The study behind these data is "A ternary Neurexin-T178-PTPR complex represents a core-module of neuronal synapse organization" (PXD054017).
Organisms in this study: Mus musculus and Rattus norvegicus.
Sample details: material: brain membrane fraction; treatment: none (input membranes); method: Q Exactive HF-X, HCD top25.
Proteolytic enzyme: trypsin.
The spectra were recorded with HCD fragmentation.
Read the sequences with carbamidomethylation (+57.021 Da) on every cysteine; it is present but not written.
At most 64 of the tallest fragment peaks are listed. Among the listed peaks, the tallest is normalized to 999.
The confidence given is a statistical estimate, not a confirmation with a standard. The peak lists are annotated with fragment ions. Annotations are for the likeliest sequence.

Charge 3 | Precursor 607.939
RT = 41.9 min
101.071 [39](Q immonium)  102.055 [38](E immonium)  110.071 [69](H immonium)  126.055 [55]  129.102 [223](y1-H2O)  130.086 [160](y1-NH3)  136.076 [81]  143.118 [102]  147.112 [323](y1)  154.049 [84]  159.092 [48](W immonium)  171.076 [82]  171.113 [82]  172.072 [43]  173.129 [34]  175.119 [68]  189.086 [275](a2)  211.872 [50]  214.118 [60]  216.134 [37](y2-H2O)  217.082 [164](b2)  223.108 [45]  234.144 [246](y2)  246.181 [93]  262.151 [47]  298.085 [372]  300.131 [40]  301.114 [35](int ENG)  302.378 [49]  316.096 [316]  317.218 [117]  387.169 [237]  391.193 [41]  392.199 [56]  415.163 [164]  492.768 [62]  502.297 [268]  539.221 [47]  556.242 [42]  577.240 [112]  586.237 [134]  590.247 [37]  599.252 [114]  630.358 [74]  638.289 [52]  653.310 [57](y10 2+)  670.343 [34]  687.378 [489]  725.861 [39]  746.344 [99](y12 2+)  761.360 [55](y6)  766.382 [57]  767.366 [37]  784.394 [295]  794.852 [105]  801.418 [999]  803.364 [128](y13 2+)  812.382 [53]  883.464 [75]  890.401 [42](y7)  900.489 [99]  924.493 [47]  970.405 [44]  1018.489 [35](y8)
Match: SENGETWKEHQFDSK
Confidence: confident
Elemental formula: C78H112N22O29
Share of listed intensity explained: 27%
Observed mass: 1820.795 Da
Residues whose order the peaks leave open: S1-E2, G4-E5, T6-W7, H10-D13